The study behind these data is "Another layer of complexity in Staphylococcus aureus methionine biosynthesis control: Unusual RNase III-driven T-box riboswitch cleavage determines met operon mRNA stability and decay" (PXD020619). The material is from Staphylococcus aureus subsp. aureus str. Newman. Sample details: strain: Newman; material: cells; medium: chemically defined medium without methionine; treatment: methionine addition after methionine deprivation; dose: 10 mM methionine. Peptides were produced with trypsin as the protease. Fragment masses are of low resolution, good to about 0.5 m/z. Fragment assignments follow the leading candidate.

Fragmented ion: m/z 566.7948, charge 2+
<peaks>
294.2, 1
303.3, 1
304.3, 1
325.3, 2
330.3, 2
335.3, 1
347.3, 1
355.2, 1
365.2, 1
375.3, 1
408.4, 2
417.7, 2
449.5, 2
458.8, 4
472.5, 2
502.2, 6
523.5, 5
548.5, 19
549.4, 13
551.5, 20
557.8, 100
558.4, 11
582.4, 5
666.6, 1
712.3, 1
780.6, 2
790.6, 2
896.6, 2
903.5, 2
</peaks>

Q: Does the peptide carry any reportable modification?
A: Yes. Reportable: a heavy SILAC label on K3 and a heavy SILAC label on K10.

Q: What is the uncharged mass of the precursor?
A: Mass (neutral) 1131.575 Da, computed as (m/z − 1.00728) × 2.

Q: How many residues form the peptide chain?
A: Residue count: 10.

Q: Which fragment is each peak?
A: 458.8 = y8^2, 551.5 = y5, 557.8 = precursor-18^2, 582.4 = b5

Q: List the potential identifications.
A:
1. ESK[Label:13C(6)15N(2)]NDPELGK[Label:13C(6)15N(2)] 0.99

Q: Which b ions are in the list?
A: b5.

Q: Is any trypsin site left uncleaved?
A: Missed sites: 0.

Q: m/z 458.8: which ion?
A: The ion y8^2 accounts for m/z 458.8: the last 8 residues (KNDPELGK), charge 2+.

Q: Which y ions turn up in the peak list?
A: y5 and y8.